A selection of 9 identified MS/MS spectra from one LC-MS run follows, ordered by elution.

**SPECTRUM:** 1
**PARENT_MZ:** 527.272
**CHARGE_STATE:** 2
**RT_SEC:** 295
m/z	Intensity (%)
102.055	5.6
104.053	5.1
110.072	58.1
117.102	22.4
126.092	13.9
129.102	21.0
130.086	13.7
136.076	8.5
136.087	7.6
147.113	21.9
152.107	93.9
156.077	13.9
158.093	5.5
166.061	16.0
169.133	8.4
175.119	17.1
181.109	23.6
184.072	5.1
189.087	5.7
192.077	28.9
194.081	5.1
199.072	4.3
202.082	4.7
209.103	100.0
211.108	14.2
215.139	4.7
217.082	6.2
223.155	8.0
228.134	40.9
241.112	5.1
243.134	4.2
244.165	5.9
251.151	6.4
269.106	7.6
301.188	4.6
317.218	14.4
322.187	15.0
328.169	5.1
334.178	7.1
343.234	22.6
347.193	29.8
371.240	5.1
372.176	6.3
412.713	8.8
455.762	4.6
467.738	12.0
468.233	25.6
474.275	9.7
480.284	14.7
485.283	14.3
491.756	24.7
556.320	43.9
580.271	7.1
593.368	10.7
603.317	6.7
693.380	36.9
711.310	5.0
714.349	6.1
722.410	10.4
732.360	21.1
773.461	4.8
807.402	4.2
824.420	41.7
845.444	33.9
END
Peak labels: y1+ (147.113), y2+ (343.234), y3+ (474.275), y4+ (603.317), y5+ (732.360), y6+ (845.444), y7++ (491.756), b2+ (209.103), b3+ (322.187), b5+ (580.271), b6+ (711.310), y1-H2O+ (129.102), y1-NH3+ (130.086), y5-H2O+ (714.349), a2+ (181.109), int. IEE (372.176), E immonium (102.055), M immonium (104.053), H immonium (110.072)
Leading candidate: AHIEEMK[Crotonyl]K
Assignment confidence: very strong, 99%
Precursor neutral mass: 1052.529 Da

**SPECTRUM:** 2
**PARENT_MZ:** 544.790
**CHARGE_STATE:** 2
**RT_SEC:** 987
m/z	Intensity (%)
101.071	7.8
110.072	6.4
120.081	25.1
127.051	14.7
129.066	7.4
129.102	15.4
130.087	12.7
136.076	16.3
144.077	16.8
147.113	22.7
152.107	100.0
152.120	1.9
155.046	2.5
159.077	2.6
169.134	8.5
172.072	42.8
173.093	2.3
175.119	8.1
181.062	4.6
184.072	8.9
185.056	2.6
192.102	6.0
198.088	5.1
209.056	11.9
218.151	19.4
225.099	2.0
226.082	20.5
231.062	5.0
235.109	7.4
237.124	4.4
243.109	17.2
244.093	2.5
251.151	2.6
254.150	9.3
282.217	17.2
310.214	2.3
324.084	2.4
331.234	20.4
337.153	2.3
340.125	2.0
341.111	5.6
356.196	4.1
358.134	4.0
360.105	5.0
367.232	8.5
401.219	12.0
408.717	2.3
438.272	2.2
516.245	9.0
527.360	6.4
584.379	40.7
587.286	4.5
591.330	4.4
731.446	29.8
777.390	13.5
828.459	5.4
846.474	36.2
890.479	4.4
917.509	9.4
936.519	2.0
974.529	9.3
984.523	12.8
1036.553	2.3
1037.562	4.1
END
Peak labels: y1+ (147.113), y2+ (218.151), y3+ (331.234), y4+ (527.360), y5+ (584.379), y6+ (731.446), y7+ (846.474), y8+ (917.509), y9+ (974.529), b2+ (172.072), b3+ (243.109), b4+ (358.134), y1-H2O+ (129.102), y1-NH3+ (130.087), y7-H2O+ (828.459), b2-NH3+ (155.046), b3-H2O+ (225.099), b3-NH3+ (226.082), b4-H2O+ (340.125), b4-NH3+ (341.111), a2+ (144.077), int. GA-CO (101.071), int. GA (129.066), int. GAD (244.093), int. GK[Crotonyl] (254.150), int. K[Crotonyl]L-CO (282.217), int. K[Crotonyl]L (310.214), int. GK[Crotonyl]L (367.232), int. FGK[Crotonyl] (401.219), int. GK[Crotonyl]LA (438.272), int. DFGK[Crotonyl] (516.245), F immonium (120.081)
Leading candidate: NGADFGK[Crotonyl]LAK
Assignment confidence: very strong, 99%
Precursor neutral mass: 1087.565 Da

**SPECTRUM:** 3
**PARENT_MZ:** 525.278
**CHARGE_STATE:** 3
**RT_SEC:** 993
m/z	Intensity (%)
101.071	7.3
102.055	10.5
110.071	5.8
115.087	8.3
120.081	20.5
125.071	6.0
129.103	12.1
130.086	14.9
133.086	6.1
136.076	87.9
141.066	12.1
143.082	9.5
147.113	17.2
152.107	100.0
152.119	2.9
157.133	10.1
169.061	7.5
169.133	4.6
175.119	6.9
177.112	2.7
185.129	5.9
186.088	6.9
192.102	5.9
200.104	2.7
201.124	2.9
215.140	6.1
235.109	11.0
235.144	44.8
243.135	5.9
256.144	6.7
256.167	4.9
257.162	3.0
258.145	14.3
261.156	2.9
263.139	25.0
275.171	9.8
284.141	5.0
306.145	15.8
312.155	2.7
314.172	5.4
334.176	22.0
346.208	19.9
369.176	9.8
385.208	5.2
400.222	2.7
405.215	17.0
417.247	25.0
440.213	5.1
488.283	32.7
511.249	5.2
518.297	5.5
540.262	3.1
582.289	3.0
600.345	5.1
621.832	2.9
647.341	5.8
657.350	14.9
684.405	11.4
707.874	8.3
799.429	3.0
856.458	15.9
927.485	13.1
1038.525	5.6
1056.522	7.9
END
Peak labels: y1+ (147.113), y2+ (275.171), y3+ (346.208), y4+ (417.247), y5+ (488.283), y6+ (684.405), y7+ (799.429), y7++ (400.222), y8+ (856.458), y9+ (927.485), y10+ (1056.522), b2+ (263.139), b3+ (334.176), b4+ (405.215), b5+ (518.297), b6+ (647.341), y1-H2O+ (129.103), y1-NH3+ (130.086), y2-H2O+ (257.162), y2-NH3+ (258.145), y10-H2O+ (1038.525), a2+ (235.144), int. AA-CO (115.087), int. AA (143.082), int. AI-CO (157.133), int. AI (185.129), int. AQ (200.104), int. IE-CO (215.140), int. YA (235.109), int. IE (243.135), int. AAI (256.167), int. YAA (306.145), int. DK[Crotonyl] (312.155), int. AIE (314.172), int. GDK[Crotonyl] (369.176), int. AAIE (385.208), int. AGDK[Crotonyl] (440.213), Q immonium (101.071), E immonium (102.055), Y immonium (136.076)
Leading candidate: VYAAIEAGDK[Crotonyl]AAAQK
Assignment confidence: very strong, 99%
Precursor neutral mass: 1572.812 Da

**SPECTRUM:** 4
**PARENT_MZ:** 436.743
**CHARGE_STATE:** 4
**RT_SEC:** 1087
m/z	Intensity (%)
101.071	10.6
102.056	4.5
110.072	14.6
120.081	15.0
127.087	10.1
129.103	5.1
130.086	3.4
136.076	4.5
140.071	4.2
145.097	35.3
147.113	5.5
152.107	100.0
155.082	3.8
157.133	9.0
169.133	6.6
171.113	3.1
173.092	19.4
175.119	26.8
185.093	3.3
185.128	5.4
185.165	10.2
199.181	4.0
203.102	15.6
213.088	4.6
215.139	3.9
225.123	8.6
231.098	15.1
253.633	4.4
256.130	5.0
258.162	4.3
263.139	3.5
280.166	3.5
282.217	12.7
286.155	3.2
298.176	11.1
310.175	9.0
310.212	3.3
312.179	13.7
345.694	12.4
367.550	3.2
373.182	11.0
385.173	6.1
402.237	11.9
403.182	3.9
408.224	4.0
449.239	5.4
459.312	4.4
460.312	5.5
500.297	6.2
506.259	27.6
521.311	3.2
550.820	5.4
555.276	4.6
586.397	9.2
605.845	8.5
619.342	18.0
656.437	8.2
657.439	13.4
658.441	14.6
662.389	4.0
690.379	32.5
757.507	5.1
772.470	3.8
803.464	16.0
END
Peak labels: y1+ (175.119), y2+ (312.179), y3+ (449.239), y3++ (225.123), y4+ (506.259), y4++ (253.633), y5+ (619.342), y5++ (310.175), y6+ (690.379), y6++ (345.694), y7+ (803.464), y7++ (402.237), y8++ (500.297), y9++ (550.820), y9+++ (367.550), b2+ (173.092), b4+ (403.182), y11-H2O++ (605.845), y12-H2O++ (662.389), b2-H2O+ (155.082), b3-H2O+ (256.130), b4-H2O+ (385.173), b6-H2O+ (555.276), a2+ (145.097), int. IA-CO (157.133), int. LG (171.113), int. IA (185.128), int. TE-CO (203.102), int. TE-H2O (213.088), int. TE (231.098), int. TK[Crotonyl]-H2O (280.166), int. K[Crotonyl]I-CO (282.217), int. TK[Crotonyl] (298.176), int. K[Crotonyl]I (310.212), E immonium (102.056), H immonium (110.072)
Leading candidate: TATELGATK[Crotonyl]IALGHHR
Assignment confidence: very strong, 99%
Precursor neutral mass: 1742.943 Da

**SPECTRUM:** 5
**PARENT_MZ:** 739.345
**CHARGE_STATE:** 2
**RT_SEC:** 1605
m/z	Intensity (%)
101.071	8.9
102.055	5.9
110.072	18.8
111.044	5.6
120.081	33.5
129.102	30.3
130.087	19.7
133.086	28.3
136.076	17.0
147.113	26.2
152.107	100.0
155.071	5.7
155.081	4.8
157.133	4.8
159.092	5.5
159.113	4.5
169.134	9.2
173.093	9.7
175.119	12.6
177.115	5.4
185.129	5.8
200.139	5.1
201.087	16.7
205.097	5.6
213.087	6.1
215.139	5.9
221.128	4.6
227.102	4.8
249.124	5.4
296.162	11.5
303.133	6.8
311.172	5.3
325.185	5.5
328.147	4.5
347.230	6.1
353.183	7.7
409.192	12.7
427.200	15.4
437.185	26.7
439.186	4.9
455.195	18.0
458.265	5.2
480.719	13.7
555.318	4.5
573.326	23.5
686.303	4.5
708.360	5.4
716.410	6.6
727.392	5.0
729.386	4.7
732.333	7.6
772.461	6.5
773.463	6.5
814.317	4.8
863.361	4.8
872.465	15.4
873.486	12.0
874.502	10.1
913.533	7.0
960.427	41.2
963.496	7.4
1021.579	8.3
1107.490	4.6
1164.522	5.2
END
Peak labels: y1+ (147.113), y3+ (458.265), y5+ (732.333), y6+ (863.361), y7+ (960.427), y7++ (480.719), y8+ (1107.490), y9+ (1164.522), b2+ (201.087), y1-H2O+ (129.102), y1-NH3+ (130.087), b3-H2O+ (296.162), b4-H2O+ (353.183), a1+ (102.055), a2+ (173.093), F immonium (120.081)
Leading candidate: EALGFPMC[Carbamidomethyl]NK[Crotonyl]DK
Assignment confidence: very strong, 99%
Precursor neutral mass: 1476.675 Da

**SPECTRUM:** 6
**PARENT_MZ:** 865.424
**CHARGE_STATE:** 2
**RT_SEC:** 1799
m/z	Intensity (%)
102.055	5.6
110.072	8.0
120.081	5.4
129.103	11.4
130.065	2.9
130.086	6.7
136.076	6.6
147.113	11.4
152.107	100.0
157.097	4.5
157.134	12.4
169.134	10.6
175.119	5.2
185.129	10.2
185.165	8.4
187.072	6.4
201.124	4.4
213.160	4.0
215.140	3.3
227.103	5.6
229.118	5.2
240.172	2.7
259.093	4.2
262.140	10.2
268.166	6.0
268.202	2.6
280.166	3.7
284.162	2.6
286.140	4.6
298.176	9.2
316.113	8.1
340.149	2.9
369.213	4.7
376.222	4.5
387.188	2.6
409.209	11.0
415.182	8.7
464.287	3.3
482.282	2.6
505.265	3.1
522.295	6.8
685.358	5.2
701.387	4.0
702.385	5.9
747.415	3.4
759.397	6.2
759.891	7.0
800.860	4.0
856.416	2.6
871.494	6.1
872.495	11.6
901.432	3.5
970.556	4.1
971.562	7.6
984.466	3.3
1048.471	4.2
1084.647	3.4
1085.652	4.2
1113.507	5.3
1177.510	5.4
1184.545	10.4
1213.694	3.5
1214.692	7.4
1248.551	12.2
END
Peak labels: y1+ (147.113), y2+ (262.140), y3+ (409.209), y4+ (522.295), y5+ (685.358), y7+ (901.432), y8+ (1048.471), y9+ (1177.510), y10+ (1248.551), b2+ (185.129), y1-H2O+ (129.103), y1-NH3+ (130.086), y4-NH3+ (505.265), y8-CH4SO+ (984.466), y9-CH4SO+ (1113.507), y10-CH4SO+ (1184.545), b3-H2O+ (268.166), b4-H2O+ (464.287), a2+ (157.134), p-H2O++ (856.416), int. TK[Crotonyl]A (369.213), E immonium (102.055), F immonium (120.081), Y immonium (136.076)
Leading candidate: ALTK[Crotonyl]AEM[Oxidation]SEYLFDK
Assignment confidence: very strong, 99%
Precursor neutral mass: 1728.833 Da

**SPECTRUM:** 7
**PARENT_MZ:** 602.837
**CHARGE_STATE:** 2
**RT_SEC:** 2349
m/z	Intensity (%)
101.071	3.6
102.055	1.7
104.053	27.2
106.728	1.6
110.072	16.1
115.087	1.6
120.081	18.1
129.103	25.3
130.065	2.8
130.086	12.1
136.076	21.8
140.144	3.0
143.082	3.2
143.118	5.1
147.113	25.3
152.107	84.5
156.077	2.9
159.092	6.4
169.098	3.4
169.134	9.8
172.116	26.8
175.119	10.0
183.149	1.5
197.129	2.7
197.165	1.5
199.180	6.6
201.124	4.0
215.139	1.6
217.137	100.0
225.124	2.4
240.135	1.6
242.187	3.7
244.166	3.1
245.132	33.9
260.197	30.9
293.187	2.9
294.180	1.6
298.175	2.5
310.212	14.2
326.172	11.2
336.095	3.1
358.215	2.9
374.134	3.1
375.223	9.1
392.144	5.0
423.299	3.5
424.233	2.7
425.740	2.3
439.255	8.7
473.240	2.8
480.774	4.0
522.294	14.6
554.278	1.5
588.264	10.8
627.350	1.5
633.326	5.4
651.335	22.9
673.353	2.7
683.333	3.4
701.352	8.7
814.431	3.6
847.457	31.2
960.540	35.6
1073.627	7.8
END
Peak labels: y1+ (147.113), y2+ (260.197), y3+ (375.223), y4+ (522.294), y5+ (651.335), y5++ (326.172), y6+ (847.457), y6++ (424.233), y7+ (960.540), y7++ (480.774), y8+ (1073.627), b2+ (245.132), b3+ (358.215), b7++ (473.240), y1-H2O+ (129.103), y1-NH3+ (130.086), y2-H2O+ (242.187), y5-H2O+ (633.326), a2+ (217.137), int. LK[Crotonyl] (310.212), int. EFD-H2O (374.134), int. EFD (392.144), int. LLK[Crotonyl] (423.299), int. LK[Crotonyl]E (439.255), int. K[Crotonyl]EFD (588.264), E immonium (102.055), M immonium (104.053), F immonium (120.081)
Leading candidate: MLLK[Crotonyl]EFDLK
Assignment confidence: very strong, 99%
Precursor neutral mass: 1203.659 Da

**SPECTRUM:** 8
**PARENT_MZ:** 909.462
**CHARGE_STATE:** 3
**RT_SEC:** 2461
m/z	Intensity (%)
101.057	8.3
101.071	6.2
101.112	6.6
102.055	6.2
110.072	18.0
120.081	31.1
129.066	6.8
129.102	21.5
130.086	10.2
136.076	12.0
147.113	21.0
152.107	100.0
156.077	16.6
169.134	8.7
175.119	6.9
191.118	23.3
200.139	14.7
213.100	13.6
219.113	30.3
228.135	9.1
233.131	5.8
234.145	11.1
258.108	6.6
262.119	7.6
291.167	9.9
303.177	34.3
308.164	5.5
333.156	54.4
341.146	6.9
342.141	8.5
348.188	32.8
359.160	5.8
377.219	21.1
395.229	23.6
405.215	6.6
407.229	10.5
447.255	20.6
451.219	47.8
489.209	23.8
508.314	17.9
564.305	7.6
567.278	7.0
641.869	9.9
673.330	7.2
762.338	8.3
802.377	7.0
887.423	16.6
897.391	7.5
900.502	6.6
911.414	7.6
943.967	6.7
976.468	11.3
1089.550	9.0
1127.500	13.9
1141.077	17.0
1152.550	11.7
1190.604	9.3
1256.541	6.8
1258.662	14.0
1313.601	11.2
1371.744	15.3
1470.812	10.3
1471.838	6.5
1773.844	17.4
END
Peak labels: y1+ (175.119), y2+ (303.177), y6+ (762.338), y8+ (976.468), y9+ (1089.550), y10+ (1190.604), y15+ (1773.844), y15++ (887.423), y16++ (943.967), y19++ (1141.077), b2+ (219.113), b3+ (333.156), a2+ (191.118), int. PTK[Crotonyl]-H2O (377.219), int. PTK[Crotonyl] (395.229), int. LPTK[Crotonyl] (508.314), Q immonium (101.071), E immonium (102.055), H immonium (110.072), F immonium (120.081), Y immonium (136.076)
Leading candidate: AFNLPTK[Crotonyl]LPEGYHTLTLTQDDQR
Assignment confidence: very strong, 99%
Precursor neutral mass: 2725.364 Da

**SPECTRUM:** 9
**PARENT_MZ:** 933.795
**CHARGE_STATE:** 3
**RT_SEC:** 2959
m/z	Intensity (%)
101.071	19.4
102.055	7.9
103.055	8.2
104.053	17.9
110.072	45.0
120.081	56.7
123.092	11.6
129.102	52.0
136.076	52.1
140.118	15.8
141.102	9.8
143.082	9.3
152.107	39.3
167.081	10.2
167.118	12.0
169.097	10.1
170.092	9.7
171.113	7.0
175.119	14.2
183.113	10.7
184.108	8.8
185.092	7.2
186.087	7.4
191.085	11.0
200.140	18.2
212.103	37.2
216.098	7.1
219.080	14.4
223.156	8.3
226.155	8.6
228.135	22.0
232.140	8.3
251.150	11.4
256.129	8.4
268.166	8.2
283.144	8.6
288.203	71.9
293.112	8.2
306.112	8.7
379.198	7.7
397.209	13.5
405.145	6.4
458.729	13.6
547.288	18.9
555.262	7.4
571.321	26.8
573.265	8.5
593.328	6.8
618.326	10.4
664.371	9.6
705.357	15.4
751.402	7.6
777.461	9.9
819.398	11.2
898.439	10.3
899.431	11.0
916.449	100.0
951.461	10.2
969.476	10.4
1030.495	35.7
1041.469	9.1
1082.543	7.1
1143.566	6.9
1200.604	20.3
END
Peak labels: y1+ (175.119), y2+ (288.203), y5+ (547.288), y6+ (618.326), y7+ (705.357), y8+ (819.398), y9+ (916.449), y9++ (458.729), y10+ (1030.495), y11+ (1143.566), y12+ (1200.604), y19++ (951.461), b2+ (219.080), b3+ (306.112), b6+ (573.265), b8+ (898.439), b9+ (969.476), b10+ (1082.543), y9-NH3+ (899.431), b6-H2O+ (555.262), a2+ (191.085), int. SAG (216.098), int. SPA (256.129), int. PAV (268.166), int. EK[Crotonyl]A-H2O (379.198), int. EK[Crotonyl]A (397.209), int. MASD (405.145), int. PAVEK[Crotonyl] (593.328), int. PAVEK[Crotonyl]A (664.371), E immonium (102.055), M immonium (104.053)
Leading candidate: SMSPAVEK[Crotonyl]AIMASDLGLNPNSAGSDIR
Assignment confidence: very strong, 99%
Precursor neutral mass: 2798.363 Da

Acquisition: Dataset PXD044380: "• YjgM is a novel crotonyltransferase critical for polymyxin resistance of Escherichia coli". Sample species: Escherichia coli. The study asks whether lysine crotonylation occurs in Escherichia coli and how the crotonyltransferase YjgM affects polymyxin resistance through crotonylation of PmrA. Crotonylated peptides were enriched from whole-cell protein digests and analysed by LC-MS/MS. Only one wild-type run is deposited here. The sample: material: whole-cell protein; genotype: wild type; extract: crotonyl-lysine peptide enrichment. Cleavage enzyme: trypsin. Instrument = Q Exactive; fragmentation = HCD.